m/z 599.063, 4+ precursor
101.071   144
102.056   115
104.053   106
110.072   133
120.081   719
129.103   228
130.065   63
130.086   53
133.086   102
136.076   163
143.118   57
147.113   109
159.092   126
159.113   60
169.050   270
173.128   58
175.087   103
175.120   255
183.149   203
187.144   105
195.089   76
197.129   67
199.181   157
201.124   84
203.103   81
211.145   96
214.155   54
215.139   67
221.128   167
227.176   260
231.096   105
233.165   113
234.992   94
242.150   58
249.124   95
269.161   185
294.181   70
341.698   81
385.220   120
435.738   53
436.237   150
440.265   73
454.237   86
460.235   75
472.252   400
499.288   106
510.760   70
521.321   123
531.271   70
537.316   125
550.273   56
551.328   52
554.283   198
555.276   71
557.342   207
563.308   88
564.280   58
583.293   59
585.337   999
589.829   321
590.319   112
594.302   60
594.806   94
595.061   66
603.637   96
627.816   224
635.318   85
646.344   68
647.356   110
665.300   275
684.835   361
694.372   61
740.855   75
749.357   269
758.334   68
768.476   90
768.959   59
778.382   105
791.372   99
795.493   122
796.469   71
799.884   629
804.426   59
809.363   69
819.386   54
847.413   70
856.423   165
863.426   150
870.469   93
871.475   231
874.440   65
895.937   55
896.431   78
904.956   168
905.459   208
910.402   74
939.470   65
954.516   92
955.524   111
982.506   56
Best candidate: RIDSLPLTENFSLQTDMTRR
Match probability: 0.99
Modifications: none
Formula: C101H169N31O34S
Calculated mass: 2392.2169 Da
Explained intensity: 53%
Source protein: Adenomatous polyposis coli protein (APC, P25054)
Species: Homo sapiens
Order not fixed by the main ion series: R1-D3, L13-D16, M17-R19
Peaks accounted for: {"imm Q": 101.07, "imm E": 102.06, "imm M": 104.05, "imm F": 120.08, "internal SL-CO": 173.13, "y(1)": 175.12, "internal LP-CO": 183.15, "internal LT-CO": 187.14, "internal LT-H2O": 197.13, "internal SL": 201.12, "internal TE-CO": 203.10, "internal LP": 211.15, "internal LQ-CO": 214.16, "internal LT": 215.14, "internal TE": 231.10, "internal LQ": 242.15, "b(6)²⁺": 341.70, "b(3)": 385.22, "b(4)-H2O": 454.24, "b(4)": 472.25, "y(8)²⁺": 510.76, "y(9)²⁺": 554.28, "internal PLTEN": 555.28, "a(5)": 557.34, "y(4)": 563.31, "b(5)": 585.34, "prec-NH3⁴⁺": 594.81, "prec-NH3⁴⁺ iso1": 595.06, "y(15)³⁺": 603.64, "y(10)²⁺": 627.82, "y(11)²⁺": 684.84, "y(12)-NH3²⁺": 740.86, "y(12)²⁺": 749.36, "y(13)-NH3²⁺": 791.37, "y(13)²⁺": 799.88, "y(14)-H2O²⁺": 847.41, "y(14)²⁺": 856.42, "y(15)-H2O²⁺": 895.94, "y(15)-NH3²⁺": 896.43, "y(15)²⁺": 904.96, "y(15)²⁺ iso1": 905.46}

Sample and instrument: Origin (species): Homo sapiens. Experimental condition: strain: HEK293T; medium: DMEM with 10% fetal calf serum and 2 mM glutamine; method: Q Exactive, HCD, label-free. Digest: trypsin. MS/MS fragmentation: HCD.